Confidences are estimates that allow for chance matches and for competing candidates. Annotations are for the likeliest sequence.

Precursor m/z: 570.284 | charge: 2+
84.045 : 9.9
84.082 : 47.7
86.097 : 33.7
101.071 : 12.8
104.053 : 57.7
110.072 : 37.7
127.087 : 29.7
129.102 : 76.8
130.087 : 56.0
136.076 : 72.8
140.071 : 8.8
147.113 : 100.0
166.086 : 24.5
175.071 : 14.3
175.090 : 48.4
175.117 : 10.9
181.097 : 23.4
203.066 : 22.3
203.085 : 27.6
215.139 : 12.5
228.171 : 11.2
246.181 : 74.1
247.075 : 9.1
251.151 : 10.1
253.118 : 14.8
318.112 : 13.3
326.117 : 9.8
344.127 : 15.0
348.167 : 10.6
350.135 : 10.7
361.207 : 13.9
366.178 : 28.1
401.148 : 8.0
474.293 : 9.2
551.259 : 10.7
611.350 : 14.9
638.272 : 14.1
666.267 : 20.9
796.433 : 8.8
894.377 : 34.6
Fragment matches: 84.045 -> a1 | 84.082 -> K-NH3 immonium | 86.097 -> L/I immonium | 101.071 -> Q immonium | 104.053 -> M immonium | 110.072 -> H immonium | 129.102 -> y1-H2O | 130.087 -> y1-NH3 | 147.113 -> y1 | 228.171 -> y2-H2O | 246.181 -> y2 | 251.151 -> internal-HL | 326.117 -> b3-H2O | 344.127 -> b3 | 361.207 -> y3 | 366.178 -> internal-HLD | 401.148 -> b4 | 474.293 -> y4 | 611.350 -> y5 | 638.272 -> a6 | 666.267 -> b6 | 796.433 -> y7 | 894.377 -> b8
Sequence: [Gln->pyro-Glu]-QTMGQHLDVK (firm, 99%)
Modifications: cyclisation to pyroglutamate on the N-terminus | Elemental formula: C48H78N14O16S | Calculated monoisotopic mass: 1138.5441 Da | Residues the ladder does not order: Q1-M3

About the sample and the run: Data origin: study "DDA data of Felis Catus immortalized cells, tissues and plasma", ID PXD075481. Species sampled: Felis catus. Experimental condition: material: brain tissue; health: healthy. The sample was digested using trypsin. The instrument was Q Exactive HF, and the fragmentation method was HCD.